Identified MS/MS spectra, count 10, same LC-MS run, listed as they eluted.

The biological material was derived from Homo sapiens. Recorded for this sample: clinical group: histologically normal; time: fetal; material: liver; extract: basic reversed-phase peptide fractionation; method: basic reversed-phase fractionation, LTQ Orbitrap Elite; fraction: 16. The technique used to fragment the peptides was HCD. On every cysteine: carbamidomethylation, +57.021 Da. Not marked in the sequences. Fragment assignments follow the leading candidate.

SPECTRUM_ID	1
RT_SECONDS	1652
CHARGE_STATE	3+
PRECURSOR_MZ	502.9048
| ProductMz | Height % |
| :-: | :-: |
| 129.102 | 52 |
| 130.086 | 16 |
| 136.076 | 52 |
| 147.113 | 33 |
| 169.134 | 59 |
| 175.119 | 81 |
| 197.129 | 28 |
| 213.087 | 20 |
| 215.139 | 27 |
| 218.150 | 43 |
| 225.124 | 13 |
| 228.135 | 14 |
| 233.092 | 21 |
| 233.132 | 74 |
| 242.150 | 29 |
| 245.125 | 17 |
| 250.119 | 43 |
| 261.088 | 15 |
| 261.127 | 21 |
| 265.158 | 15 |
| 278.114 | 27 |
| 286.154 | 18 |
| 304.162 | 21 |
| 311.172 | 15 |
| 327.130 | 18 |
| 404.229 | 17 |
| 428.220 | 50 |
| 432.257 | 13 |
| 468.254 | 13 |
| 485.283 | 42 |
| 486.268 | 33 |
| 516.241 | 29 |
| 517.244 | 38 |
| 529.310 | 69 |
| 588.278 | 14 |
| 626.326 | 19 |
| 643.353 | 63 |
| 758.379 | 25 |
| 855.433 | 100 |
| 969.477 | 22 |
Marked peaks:
175.119  y1
304.162  y2
432.257  y3
529.310  y4
265.158  y4++
643.353  y5
758.379  y6
855.433  y7
428.220  y7++
969.477  y8
261.127  b2
286.154  y2-H2O
626.326  y5-NH3
197.129  b2-CH4SO
311.172  b3-CH4SO
588.278  b5-CH4SO
233.132  a2
213.087  internal PD
228.135  internal LN
250.119  internal NY-CO
278.114  internal NY
327.130  internal NPD
136.076  imm(Y)
Possible sequences: {"M(ox)LNYNPDNPKER": "99%"}
Calculated monoisotopic mass: 1505.6933 Da

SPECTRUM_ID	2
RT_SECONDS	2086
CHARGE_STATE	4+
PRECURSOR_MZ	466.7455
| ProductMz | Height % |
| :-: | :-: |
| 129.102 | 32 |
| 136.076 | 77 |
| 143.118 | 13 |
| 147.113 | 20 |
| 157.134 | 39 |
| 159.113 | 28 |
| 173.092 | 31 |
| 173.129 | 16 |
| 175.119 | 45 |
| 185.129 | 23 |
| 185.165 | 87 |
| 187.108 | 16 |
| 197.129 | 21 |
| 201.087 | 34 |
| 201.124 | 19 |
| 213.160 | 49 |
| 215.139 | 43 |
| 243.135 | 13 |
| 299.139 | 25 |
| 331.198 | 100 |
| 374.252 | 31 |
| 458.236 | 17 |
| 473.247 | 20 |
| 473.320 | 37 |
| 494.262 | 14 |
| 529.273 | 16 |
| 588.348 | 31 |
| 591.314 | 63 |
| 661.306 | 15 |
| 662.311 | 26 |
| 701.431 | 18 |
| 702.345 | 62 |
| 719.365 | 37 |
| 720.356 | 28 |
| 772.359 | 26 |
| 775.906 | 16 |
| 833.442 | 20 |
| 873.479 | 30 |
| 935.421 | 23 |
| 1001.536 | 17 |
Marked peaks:
175.119  y1
374.252  y3
473.320  y4
588.348  y5
701.431  y6
873.479  y8
1001.536  y9
719.365  y13++
775.906  y14++
185.129  b2
157.134  a2
Possible sequences: {"IAEIGQNHQGDLDVAKR": "99%"}
Calculated monoisotopic mass: 1862.9599 Da

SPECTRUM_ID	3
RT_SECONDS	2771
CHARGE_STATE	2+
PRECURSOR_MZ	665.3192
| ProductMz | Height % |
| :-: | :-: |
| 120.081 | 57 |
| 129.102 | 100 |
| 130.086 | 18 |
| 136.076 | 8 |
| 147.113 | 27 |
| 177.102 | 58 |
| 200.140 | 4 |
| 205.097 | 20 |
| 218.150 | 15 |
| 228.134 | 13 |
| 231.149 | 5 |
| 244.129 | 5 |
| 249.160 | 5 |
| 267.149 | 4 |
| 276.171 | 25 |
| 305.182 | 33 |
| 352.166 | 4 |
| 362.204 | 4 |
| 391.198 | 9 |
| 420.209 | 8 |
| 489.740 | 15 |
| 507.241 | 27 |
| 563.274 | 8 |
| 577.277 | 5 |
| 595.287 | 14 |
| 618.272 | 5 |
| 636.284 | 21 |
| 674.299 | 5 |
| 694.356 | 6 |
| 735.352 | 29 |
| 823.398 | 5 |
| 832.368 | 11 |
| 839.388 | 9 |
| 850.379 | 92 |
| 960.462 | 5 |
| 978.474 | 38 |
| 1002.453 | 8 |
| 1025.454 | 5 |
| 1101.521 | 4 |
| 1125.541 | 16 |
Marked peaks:
147.113  y1
218.150  y2
305.182  y3
420.209  y4
507.241  y5
636.284  y6
735.352  y7
850.379  y8
978.474  y9
489.740  y9++
1125.541  y10
563.274  y10++
205.097  b2
352.166  b3
595.287  b5
694.356  b6
823.398  b7
1025.454  b9
129.102  y1-H2O
130.086  y1-NH3
200.140  y2-H2O
618.272  y6-H2O
832.368  y8-H2O
960.462  y9-H2O
577.277  b5-H2O
177.102  a2
244.129  internal KD
276.171  internal FK
391.198  internal FKD
120.081  imm(F)
Possible sequences: {"GFFKDVESDSAK": "99%"}
Calculated monoisotopic mass: 1328.6248 Da

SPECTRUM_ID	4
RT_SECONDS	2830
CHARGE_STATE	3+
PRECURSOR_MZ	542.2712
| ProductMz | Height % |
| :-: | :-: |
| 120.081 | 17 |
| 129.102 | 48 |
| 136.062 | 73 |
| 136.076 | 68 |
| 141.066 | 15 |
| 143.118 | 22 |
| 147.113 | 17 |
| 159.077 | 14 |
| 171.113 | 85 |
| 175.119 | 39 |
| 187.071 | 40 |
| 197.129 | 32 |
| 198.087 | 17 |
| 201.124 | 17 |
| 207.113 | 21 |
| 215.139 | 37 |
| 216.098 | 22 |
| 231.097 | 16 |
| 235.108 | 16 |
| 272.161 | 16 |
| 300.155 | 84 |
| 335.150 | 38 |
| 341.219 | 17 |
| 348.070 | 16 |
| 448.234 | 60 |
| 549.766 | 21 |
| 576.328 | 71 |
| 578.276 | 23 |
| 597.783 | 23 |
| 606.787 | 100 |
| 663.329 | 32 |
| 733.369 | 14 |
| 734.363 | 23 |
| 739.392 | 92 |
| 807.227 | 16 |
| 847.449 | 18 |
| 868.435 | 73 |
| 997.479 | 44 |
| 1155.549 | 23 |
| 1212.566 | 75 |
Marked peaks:
175.119  y1
335.150  y2
448.234  y3
576.328  y4
739.392  y5
868.435  y6
997.479  y7
549.766  y8++
1155.549  y9
578.276  y9++
1212.566  y10
606.787  y10++
663.329  y11++
171.113  b2
300.155  b3
597.783  y10-H2O++
143.118  a2
272.161  a3
141.066  internal GT-H2O
159.077  internal GT
187.071  internal GE
198.087  internal GGT-H2O
216.098  internal GGT
231.097  internal TE
136.076  imm(Y)
Possible sequences: {"LGEIGGTEEYKICR": "99%"}
Calculated monoisotopic mass: 1623.7927 Da

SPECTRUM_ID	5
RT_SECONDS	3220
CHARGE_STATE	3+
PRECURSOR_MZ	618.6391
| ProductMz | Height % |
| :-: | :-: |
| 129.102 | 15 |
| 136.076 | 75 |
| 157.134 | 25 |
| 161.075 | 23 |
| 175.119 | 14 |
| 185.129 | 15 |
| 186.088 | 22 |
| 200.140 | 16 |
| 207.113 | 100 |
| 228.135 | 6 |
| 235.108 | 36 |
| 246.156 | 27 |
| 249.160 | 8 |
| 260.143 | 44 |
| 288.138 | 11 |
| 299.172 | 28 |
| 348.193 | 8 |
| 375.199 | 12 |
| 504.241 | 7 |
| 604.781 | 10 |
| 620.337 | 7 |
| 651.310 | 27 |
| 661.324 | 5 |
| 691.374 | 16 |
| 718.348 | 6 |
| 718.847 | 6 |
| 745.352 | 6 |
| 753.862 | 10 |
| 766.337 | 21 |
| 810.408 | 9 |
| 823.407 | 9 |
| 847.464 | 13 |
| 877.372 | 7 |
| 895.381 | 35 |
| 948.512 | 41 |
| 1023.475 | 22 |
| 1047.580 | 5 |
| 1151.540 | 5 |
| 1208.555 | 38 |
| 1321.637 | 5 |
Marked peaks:
175.119  y1
246.156  y2
375.199  y3
504.241  y4
651.310  y5
766.337  y6
895.381  y7
1023.475  y8
1151.540  y9
1208.555  y10
604.781  y10++
1321.637  y11
661.324  y11++
718.348  y12++
753.862  y13++
810.408  y14++
235.108  b2
348.193  b3
877.372  y7-H2O
745.352  y13-NH3++
207.113  a2
157.134  internal LA-CO
185.129  internal LA
186.088  internal AN
200.140  internal NI-CO
228.135  internal NI
299.172  internal LAN
136.076  imm(Y)
718.847  y12++ isotope
Possible sequences: {"AYLANIGQKEDFEEAR": "99%"}
Calculated monoisotopic mass: 1852.8955 Da

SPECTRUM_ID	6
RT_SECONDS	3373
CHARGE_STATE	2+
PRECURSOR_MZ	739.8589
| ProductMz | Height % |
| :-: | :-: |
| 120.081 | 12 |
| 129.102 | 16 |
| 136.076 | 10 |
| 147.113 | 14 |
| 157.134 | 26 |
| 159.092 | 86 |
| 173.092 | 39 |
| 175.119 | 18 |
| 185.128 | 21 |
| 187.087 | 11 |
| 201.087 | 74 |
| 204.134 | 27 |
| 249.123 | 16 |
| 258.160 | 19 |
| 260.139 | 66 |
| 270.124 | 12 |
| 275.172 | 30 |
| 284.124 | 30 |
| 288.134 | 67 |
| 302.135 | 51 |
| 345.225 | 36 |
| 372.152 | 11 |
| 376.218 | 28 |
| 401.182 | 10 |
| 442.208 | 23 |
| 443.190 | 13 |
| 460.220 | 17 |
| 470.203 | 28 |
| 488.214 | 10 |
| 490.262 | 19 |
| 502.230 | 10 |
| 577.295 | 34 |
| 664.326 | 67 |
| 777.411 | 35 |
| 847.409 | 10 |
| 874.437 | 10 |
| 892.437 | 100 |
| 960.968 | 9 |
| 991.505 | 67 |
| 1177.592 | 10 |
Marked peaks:
147.113  y1
204.134  y2
275.172  y3
376.218  y4
490.262  y5
577.295  y6
664.326  y7
777.411  y8
892.437  y9
991.505  y10
1177.592  y11
201.087  b2
302.135  b3
488.214  b4
129.102  y1-H2O
284.124  b3-H2O
470.203  b4-H2O
173.092  a2
460.220  a4
260.139  internal TW-CO
270.124  internal TW-H2O
288.134  internal TW
401.182  internal WVD
502.230  internal TWVD
159.092  imm(W)
Possible sequences: {"AETWVDISSNTAGK": "99%"}
Calculated monoisotopic mass: 1477.7049 Da

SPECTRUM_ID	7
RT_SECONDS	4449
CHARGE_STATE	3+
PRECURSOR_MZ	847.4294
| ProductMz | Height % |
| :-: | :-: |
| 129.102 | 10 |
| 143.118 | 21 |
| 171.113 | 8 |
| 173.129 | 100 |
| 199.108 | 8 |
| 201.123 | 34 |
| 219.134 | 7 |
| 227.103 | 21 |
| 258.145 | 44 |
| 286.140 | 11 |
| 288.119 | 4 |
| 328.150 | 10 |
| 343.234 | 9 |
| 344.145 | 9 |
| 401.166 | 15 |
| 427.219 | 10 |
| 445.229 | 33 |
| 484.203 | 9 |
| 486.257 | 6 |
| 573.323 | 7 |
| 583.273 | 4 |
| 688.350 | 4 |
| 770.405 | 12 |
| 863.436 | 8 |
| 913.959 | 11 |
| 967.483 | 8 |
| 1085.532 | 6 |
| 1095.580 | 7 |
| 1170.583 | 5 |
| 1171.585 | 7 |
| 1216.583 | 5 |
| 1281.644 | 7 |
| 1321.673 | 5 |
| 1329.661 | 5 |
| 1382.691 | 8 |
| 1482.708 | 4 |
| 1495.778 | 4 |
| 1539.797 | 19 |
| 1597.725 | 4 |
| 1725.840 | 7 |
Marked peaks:
219.134  y2
445.229  y4
573.323  y5
688.350  y6
1216.583  y10
1329.661  y11
1539.797  y13
770.405  y13++
863.436  y15++
913.959  y16++
1085.532  y19++
1170.583  y21++
201.123  b2
258.145  b3
486.257  b5
427.219  y4-H2O
583.273  b6-H2O
173.129  a2
143.118  internal GI-CO
171.113  internal GI
199.108  internal EP-CO
227.103  internal EP
286.140  internal GID
288.119  internal TGE
328.150  internal PET
344.145  internal IDD
401.166  internal GIDD
Possible sequences: {"TVGIDDLTGEPLIQREDDKPETV": "99%"}
Calculated monoisotopic mass: 2539.2653 Da

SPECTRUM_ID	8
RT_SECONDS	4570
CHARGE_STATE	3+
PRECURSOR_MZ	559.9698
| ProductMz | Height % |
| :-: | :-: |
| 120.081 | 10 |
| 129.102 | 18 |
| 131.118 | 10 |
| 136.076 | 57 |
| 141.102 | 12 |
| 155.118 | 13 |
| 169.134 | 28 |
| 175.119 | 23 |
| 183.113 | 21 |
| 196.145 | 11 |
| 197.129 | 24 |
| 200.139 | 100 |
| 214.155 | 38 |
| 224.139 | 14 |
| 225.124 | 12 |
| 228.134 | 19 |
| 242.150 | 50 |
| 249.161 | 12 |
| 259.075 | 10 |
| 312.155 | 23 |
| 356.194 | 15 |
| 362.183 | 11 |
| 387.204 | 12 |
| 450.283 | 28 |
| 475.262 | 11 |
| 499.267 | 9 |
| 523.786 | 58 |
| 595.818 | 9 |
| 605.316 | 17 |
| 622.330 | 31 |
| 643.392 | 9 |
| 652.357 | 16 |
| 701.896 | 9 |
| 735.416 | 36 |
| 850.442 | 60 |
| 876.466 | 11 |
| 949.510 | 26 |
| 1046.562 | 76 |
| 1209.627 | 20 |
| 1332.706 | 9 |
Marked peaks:
175.119  y1
450.283  y3
622.330  y5
735.416  y6
850.442  y7
949.510  y8
475.262  y8++
1046.562  y9
523.786  y9++
1209.627  y10
605.316  y10++
228.134  b2
356.194  b3
200.139  a2
169.134  internal PV-CO
197.129  internal PV
214.155  internal IQ-CO
242.150  internal IQ
312.155  internal PVD
120.081  imm(F)
136.076  imm(Y)
Possible sequences: {"NIQIYPVDLGDKFR": "99%"}
Calculated monoisotopic mass: 1676.8886 Da

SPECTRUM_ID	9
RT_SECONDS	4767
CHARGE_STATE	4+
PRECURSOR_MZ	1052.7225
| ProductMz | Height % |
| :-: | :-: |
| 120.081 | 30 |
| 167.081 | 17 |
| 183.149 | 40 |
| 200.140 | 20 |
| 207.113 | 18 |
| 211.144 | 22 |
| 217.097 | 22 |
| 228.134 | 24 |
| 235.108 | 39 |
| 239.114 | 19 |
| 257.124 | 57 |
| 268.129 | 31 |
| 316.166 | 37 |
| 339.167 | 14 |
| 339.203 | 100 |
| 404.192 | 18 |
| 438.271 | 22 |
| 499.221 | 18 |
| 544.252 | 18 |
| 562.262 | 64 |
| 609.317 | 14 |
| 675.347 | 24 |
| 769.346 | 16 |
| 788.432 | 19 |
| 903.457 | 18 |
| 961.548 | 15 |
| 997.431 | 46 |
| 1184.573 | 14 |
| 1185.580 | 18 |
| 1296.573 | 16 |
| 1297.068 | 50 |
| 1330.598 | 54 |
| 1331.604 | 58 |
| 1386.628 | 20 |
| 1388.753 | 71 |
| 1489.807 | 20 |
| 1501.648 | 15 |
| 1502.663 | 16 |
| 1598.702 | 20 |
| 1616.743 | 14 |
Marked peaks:
257.124  y2
404.192  y3
562.262  y5
675.347  y6
788.432  y7
903.457  y8
1184.573  y11
1386.628  y13
1501.648  y14
1296.573  y23++
235.108  b2
1330.598  b12
239.114  y2-H2O
544.252  y5-H2O
217.097  b2-H2O
316.166  b3-H2O
1598.702  b15-NH3
207.113  a2
183.149  internal PI-CO
200.140  internal VQ-CO
211.144  internal PI
228.134  internal VQ
339.203  internal PIQ
438.271  internal PIQV
609.317  internal PVQHF
769.346  internal PVQHFC
120.081  imm(F)
1185.580  y11 isotope
1297.068  y23++ isotope
1331.604  b12 isotope
1502.663  y14 isotope
Possible sequences: {"FSVPVQHFCGGNPSTPIQVQCSDYDSDGSHDLIGTFHT as its M+1 isotope": "85%"}
Calculated monoisotopic mass: 4205.8484 Da

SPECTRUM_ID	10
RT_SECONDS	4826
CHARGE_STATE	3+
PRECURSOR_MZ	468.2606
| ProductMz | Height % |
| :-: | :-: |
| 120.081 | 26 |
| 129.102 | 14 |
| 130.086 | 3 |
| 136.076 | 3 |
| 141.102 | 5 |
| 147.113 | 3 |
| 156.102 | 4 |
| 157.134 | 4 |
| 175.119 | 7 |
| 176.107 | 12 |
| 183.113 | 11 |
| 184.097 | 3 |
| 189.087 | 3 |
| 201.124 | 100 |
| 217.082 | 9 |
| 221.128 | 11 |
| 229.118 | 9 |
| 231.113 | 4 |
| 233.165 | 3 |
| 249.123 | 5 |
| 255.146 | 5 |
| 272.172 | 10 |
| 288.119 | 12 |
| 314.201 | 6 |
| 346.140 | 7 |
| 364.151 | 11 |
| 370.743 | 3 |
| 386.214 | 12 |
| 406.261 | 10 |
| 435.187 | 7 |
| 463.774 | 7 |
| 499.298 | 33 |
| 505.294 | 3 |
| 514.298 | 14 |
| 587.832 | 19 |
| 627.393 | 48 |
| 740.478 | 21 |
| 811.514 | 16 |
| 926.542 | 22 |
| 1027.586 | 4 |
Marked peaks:
175.119  y1
272.172  y2
386.214  y3
499.298  y4
627.393  y5
314.201  y5++
740.478  y6
370.743  y6++
811.514  y7
406.261  y7++
926.542  y8
463.774  y8++
1027.586  y9
514.298  y9++
587.832  y10++
229.118  b2
255.146  y2-NH3
505.294  y9-H2O++
201.124  a2
189.087  internal TD-CO
217.082  internal TD
221.128  internal FT-CO
231.113  internal FT-H2O
249.123  internal FT
288.119  internal TDA
346.140  internal FTD-H2O
364.151  internal FTD
435.187  internal FTDA
120.081  imm(F)
Possible sequences: {"DLFTDAIKLNPR": "99%"}
Calculated monoisotopic mass: 1401.7616 Da